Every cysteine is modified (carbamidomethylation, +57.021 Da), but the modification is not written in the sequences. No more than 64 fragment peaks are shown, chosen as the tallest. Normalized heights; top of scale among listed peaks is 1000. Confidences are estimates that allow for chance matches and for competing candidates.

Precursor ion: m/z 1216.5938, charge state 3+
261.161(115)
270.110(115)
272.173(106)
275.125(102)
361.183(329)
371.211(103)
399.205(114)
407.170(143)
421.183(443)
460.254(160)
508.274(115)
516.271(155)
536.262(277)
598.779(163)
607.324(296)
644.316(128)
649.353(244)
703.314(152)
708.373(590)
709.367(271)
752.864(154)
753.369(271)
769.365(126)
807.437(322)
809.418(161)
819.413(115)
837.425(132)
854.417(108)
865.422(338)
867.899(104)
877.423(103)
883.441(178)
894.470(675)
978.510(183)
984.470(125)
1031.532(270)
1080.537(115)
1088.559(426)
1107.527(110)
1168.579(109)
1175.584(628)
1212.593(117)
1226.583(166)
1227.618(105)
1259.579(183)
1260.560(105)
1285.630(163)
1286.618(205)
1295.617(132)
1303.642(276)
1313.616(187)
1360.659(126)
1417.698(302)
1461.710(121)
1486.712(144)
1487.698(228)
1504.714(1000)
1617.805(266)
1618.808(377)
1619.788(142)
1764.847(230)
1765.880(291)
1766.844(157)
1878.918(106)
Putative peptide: TDLPGPFHITM[+15.9949]SPDGSTLFISNQSGHSVTFVDAR [99%]
PTMs: oxidation on M11; Error: +6.4 ppm; Matched intensity: 70%; Backbone bonds with an ion: 18 of 33; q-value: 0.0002; Residues the ladder does not order: T1-H8, T10-M11, P13-L18, D32-R34
Peak identities:
y14: 1504.714
y8: 894.470
y11: 1175.584
y6: 708.373
y10: 1088.559
y15 13C: 1618.808
b8: 865.422
y3: 361.183
y7: 807.437
y13: 1417.698
y5: 607.324
y10-NH3²⁺: 536.262
y12: 1303.642
y14²⁺ 13C: 753.369
y9: 1031.532
y15: 1617.805
int. PGPFHI: 649.353
y16: 1764.847
y14-NH3: 1487.698
y12-NH3: 1286.618
b12: 1313.616
b9: 978.510
b11: 1226.583
y12-H2O: 1285.630
y15²⁺: 809.418
y4: 460.254
y9²⁺: 516.271
y14²⁺: 752.864
y14-H2O: 1486.712
a8: 837.425
b12-H2O: 1295.617
b28-H2O²⁺: 1461.710
int. LF: 261.161
int. PDG: 270.110
int. PGPF: 399.205

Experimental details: The study covers Candidatus Kuenenia stuttgartensis and Candidatus Brocadia sapporoensis. Proteins were proteolysed with trypsin. Acquired on Q Exactive with HCD.